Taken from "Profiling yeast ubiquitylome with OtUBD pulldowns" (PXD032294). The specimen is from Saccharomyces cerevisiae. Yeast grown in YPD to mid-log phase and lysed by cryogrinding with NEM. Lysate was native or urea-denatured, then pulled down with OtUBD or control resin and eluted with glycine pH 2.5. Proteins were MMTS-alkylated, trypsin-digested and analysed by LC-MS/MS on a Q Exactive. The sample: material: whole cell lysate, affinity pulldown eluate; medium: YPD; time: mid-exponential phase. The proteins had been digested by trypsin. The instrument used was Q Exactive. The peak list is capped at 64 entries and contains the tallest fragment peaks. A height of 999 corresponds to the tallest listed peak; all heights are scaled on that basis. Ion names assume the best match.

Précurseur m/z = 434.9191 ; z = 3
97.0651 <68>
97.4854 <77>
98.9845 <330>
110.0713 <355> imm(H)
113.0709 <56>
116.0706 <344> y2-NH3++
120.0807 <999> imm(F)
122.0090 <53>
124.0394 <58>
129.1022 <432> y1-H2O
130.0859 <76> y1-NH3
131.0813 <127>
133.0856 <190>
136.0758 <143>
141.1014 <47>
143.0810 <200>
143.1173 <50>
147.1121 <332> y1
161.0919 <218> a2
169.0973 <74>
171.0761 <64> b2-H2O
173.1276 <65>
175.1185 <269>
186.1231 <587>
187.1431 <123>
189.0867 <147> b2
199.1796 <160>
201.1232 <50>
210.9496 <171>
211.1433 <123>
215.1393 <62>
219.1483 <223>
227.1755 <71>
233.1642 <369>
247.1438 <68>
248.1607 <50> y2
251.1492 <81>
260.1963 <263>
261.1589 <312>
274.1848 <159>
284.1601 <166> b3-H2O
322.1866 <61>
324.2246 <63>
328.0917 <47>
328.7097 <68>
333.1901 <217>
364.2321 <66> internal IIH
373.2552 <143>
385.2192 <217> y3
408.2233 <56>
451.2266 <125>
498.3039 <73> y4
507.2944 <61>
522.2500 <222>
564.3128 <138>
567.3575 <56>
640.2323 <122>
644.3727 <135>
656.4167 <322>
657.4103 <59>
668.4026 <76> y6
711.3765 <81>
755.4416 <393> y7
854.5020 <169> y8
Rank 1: STLFVSGIIHTK
Probability: 99%
Also possible: none
Mods: none
Mass error: +0.9 ppm
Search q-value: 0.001
Protein's organism: Saccharomyces cerevisiae
Order not fixed by the main ion series: S1-T2, L3-F4, G7-I8